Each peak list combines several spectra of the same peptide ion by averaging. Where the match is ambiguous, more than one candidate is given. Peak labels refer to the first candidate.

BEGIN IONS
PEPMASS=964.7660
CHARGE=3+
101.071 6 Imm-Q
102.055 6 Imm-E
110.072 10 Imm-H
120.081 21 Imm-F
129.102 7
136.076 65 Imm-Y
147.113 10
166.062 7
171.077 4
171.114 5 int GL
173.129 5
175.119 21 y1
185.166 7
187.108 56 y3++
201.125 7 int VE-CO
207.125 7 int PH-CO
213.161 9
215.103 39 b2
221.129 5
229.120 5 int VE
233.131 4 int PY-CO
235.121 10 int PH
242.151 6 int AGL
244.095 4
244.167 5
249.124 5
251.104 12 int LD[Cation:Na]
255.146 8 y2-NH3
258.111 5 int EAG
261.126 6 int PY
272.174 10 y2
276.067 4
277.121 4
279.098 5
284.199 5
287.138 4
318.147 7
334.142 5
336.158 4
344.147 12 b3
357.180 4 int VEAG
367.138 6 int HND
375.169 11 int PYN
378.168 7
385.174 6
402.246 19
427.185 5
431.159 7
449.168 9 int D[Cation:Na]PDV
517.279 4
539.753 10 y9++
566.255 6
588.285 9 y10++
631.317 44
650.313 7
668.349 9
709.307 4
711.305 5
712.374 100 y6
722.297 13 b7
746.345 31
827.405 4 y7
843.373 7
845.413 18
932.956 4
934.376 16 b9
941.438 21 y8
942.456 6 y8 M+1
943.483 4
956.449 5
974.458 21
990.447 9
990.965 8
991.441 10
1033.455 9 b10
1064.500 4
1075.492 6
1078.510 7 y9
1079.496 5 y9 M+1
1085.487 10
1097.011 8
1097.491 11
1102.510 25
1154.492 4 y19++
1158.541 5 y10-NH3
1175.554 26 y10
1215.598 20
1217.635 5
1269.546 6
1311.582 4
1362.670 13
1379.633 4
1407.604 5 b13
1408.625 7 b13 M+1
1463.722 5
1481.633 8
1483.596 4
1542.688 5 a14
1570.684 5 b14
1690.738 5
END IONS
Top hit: DVEAGLDPDVPYNYFPHNDPQNTPR with a sodium ion in place of a proton (+21.982 Da); the site is not settled (99%)
Protein's organism: Escherichia coli

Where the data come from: The origin of the sample is Escherichia coli. Method used for fragmentation: HCD.